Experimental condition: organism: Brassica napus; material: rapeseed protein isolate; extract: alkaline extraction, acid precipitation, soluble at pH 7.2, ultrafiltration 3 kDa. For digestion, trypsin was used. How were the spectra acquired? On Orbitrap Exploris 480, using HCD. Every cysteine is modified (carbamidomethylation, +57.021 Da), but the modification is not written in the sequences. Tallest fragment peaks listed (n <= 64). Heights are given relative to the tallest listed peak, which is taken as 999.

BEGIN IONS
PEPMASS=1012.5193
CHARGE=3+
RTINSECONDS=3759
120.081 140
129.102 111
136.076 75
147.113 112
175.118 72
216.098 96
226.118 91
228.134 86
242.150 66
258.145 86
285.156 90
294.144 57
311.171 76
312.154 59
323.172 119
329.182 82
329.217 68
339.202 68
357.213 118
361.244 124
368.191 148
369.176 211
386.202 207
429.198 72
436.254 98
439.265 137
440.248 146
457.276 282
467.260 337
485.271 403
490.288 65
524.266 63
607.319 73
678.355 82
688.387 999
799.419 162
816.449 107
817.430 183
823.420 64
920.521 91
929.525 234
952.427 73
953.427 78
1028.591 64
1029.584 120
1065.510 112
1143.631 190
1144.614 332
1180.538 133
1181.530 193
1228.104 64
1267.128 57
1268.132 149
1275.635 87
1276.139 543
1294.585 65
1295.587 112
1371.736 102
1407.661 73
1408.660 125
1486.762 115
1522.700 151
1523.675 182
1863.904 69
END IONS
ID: QSLGVPPQLGNACNLDN(+0.98)LDVLQPTETIK
ID confidence: 0.50
Next best: QSLGVPPQIGNACNLDN(+0.98)LDVLQPTETIK, probability 0.50
These differ only by I and L, which have the same mass.
Measured neutral mass: 3034.536 Da
Peak identities under the best match: 147.113 y_1 +K; 361.244 y_3 +TI; 490.288 y_4 +E; 688.387 y_6 +PT; 816.449 y_7 +Q; 929.525 y_8 +L; 1028.591 y_9 +V; 1143.631 y_10 +D; 1371.736 y_12 +N(+0.98)L; 1486.762 y_13 +D; 1276.139 y_23^2+; 216.098 b_2 +QS; 329.182 b_3 +L; 386.202 b_4 +G; 485.271 b_5 +V; 920.521 b_9; 129.102 y_1-H2O; 799.419 y_7-NH3; 1267.128 y_23-H2O^2+; 311.171 b_3-H2O; 312.154 b_3-NH3; 368.191 b_4-H2O; 369.176 b_4-NH3; 467.260 b_5-H2O; 1144.614 b_12-H2O; 457.276 a_5; 226.118 internal PQ; 228.134 internal NL; 242.150 internal QL; 258.145 internal SLG; 285.156 internal LGN; 323.172 internal PPQ; 339.202 internal PQL; 357.213 internal SLGV; 429.198 internal PTET; 436.254 internal PPQL; 440.248 internal LQPT; 607.319 internal PPQLGN